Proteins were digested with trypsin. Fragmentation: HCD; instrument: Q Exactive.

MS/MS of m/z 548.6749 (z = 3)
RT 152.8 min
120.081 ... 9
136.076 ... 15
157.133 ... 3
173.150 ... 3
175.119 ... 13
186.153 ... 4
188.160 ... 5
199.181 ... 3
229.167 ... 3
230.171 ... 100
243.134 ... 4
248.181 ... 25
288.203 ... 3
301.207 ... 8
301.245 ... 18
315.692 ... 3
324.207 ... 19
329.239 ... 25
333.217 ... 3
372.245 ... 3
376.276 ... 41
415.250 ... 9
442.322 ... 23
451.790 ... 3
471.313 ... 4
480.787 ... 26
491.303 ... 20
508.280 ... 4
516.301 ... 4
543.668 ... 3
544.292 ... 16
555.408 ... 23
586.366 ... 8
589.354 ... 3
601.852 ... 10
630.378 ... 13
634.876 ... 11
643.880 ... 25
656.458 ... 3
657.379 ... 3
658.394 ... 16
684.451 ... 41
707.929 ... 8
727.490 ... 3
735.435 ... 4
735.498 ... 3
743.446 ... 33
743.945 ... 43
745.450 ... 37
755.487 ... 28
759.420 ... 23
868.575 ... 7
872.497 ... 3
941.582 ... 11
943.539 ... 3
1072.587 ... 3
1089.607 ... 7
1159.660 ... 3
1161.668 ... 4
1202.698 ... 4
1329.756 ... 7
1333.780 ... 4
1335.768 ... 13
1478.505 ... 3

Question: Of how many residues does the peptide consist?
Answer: The peptide is 10 residues long.

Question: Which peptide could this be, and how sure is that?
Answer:
* [+229.1629]-VLLEAIERDK[+229.1629] (99%)

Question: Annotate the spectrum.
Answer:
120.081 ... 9 ?
136.076 ... 15 ?
157.133 ... 3 ?
173.150 ... 3 ?
175.119 ... 13 ?
186.153 ... 4 ?
188.160 ... 5 ?
199.181 ... 3 ?
229.167 ... 3 ?
230.171 ... 100 intact tag
243.134 ... 4 LE internal
248.181 ... 25 ?
288.203 ... 3 ?
301.207 ... 8 ?
301.245 ... 18 a1
315.692 ... 3 y3-NH3++
324.207 ... 19 y3++
329.239 ... 25 b1
333.217 ... 3 ?
372.245 ... 3 ?
376.276 ... 41 y1
415.250 ... 9 ?
442.322 ... 23 b2
451.790 ... 3 ?
471.313 ... 4 ?
480.787 ... 26 y6++
491.303 ... 20 y2
508.280 ... 4 ?
516.301 ... 4 ?
543.668 ... 3 ?
544.292 ... 16 ?
555.408 ... 23 b3
586.366 ... 8 ?
589.354 ... 3 ?
601.852 ... 10 y8++
630.378 ... 13 y3-NH3
634.876 ... 11 b9++
643.880 ... 25 ?
656.458 ... 3 a4
657.379 ... 3 ?
658.394 ... 16 y9++
684.451 ... 41 b4
707.929 ... 8 ?
727.490 ... 3 a5
735.435 ... 4 ?
735.498 ... 3 ?
743.446 ... 33 ?
743.945 ... 43 ?
745.450 ... 37 ?
755.487 ... 28 b5
759.420 ... 23 y4-NH3
868.575 ... 7 b6
872.497 ... 3 y5-NH3
941.582 ... 11 ?
943.539 ... 3 y6-NH3
1072.587 ... 3 y7-NH3
1089.607 ... 7 y7
1159.660 ... 3 ?
1161.668 ... 4 ?
1202.698 ... 4 y8
1329.756 ... 7 ?
1333.780 ... 4 ?
1335.768 ... 13 ?
1478.505 ... 3 ?

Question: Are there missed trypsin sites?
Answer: 1: after R8.